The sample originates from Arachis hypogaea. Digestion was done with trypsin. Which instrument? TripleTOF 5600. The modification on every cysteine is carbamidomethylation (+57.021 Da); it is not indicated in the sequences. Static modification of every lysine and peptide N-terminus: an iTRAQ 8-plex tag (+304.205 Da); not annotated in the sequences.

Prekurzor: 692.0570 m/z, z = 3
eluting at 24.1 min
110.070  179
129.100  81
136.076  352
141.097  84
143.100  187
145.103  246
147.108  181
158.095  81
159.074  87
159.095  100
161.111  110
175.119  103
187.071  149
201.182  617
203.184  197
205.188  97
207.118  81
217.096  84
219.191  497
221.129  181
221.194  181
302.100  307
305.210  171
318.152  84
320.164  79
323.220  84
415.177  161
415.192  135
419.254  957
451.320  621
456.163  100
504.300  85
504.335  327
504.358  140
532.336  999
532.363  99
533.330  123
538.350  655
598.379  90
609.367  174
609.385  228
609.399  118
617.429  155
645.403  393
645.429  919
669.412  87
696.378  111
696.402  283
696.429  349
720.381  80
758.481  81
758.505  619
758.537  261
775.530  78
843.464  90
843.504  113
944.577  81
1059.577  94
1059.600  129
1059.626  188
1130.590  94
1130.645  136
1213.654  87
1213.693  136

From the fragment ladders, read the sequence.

For the precursor at m/z 692.0570 in charge state 3+, the neutral mass is 2073.149 Da.

y ladder (C-terminus first), start = water + proton (19.018):
y1 451.320: +432.302 = K(+304.21)
y2 538.350: +87.030 = S
y3 609.385: +71.035 = A
y4 696.429: +87.044 = S
y5 843.504: +147.075 = F
From the last y ion to the intact peptide (MH+): 1230.65 = a gap, left open

b ladder as read from the N-terminus, with a proton (1.007) as the base:
b1 419.254: +418.247 = N with the terminal +304.21
b2 532.336: +113.082 = L/I
b3 645.429: +113.093 = L/I
b4 758.505: +113.076 = L/I
b ion 944.577: +186.072 = perhaps W, or A + D, or E + G (order unknown)
b ion 1059.600: +115.023 = D
b ion 1130.645: +71.045 = A

Joining the ladders at b 1130.645 and y 843.504: 101.01 = T

Result: NLLL[gap 186.072]DATFSASK, incomplete where a mass is shown. Any L could be I.

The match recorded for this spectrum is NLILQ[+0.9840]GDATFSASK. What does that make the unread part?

186.072: Q[+0.9840]G, 186.064 by calculation
Peptide mass: 2073.157 Da (calculated).

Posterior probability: 95%
Peak annotations:
532.336	b2
419.254	b1
645.429	b3
538.350	y2
451.320	y1
758.505	b4
696.429	y4
504.335	a2
302.100	Q[+0.9840]GD internal
609.385	y3
305.210	whole tag
617.429	a3
187.071	Q[+0.9840]G internal
1130.645	b8
1059.600	b7
843.504	y5
1130.590	y8
1213.654	b9-H2O
944.577	b6
320.164	ATF internal